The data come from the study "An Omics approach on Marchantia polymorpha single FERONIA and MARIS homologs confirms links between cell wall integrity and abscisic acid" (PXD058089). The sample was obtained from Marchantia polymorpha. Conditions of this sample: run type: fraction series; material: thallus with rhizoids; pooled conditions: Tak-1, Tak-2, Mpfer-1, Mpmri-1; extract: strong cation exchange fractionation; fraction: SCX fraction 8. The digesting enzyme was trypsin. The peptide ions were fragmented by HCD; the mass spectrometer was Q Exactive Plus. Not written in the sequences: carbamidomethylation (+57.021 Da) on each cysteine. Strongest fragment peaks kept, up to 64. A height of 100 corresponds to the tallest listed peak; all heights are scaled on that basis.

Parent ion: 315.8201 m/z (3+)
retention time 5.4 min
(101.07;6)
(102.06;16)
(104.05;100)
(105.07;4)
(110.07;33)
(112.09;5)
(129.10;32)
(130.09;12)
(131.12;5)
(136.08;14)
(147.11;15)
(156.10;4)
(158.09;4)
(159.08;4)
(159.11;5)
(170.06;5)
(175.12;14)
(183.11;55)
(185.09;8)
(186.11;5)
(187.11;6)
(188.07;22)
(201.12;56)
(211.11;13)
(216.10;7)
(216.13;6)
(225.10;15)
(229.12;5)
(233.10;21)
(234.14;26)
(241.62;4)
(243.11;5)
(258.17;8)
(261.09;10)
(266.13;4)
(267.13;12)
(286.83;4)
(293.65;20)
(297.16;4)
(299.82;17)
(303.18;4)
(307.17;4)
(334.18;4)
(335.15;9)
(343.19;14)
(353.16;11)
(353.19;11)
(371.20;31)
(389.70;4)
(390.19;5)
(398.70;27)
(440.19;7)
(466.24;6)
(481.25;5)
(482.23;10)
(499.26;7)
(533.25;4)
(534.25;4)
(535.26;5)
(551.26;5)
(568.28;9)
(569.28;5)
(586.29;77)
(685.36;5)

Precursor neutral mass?
(m/z − 1.00728) × 3 = 944.438 Da.

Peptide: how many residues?
8 residues long.

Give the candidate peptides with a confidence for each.
MEVSQHSK
Est. probability: 0.99

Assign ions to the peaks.
* 104.05 = imm. M
* 586.29 = y5
* 201.12 = EV-CO internal
* 110.07 = imm. H
* 129.10 = y1-H2O
* 371.20 = y3
* 398.70 = y7-H2O^2
* 234.14 = y2
* 233.10 = a2
* 293.65 = y5^2
* 102.06 = imm. E
* 147.11 = y1
* 225.10 = HS internal
* 343.19 = y6^2
* 211.11 = EV-H2O internal
* 130.09 = y1-NH3
* 353.16 = SQH internal
* 353.19 = y3-H2O
* 482.23 = y4-NH3
* 261.09 = b2
* 568.28 = y5-H2O
* 335.15 = SQH-H2O internal
* 499.26 = y4
* 440.19 = SQHS internal
* 216.10 = SQ internal
* 216.13 = y2-H2O
* 187.11 = VS internal
* 101.07 = imm. Q
* 481.25 = y4-H2O
* 159.11 = VS-CO internal
* 685.36 = y6
* 229.12 = EV internal
* 186.11 = y3^2
* 241.62 = y4-NH3^2
* 266.13 = QH internal
* 334.18 = y6-H2O^2

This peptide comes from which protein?
60S ribosomal protein L37a (AXG93_369s1000, A0A176VVA6), residues 26 to 33; the same sequence is also encoded elsewhere (other genes: 2).

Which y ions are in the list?
y1, y2, y3, y4, y5 and y6.

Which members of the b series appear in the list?
b2.

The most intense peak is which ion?
m/z 104.05 is identified as imm. M, representing the immonium ion of methionine.